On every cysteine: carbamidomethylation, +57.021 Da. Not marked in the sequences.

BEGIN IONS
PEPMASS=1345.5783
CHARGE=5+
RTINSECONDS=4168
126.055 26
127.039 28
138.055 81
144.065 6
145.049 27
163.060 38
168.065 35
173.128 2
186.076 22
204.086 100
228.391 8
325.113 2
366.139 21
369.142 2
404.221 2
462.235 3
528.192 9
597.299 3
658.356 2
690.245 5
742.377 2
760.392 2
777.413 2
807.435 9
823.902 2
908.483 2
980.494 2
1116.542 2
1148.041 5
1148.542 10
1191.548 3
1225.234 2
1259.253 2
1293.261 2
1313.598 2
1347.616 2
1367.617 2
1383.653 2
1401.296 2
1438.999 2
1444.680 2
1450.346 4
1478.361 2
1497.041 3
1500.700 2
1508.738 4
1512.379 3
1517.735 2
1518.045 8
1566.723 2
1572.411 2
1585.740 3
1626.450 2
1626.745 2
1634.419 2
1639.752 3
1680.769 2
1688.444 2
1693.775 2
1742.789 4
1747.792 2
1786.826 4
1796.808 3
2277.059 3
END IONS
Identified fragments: none made
Proposed sequence: unassigned

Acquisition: Organisms in this study: Spodoptera frugiperda and Trichoplusia ni. Proteins were digested with trypsin. Spectra from Orbitrap Exploris 480.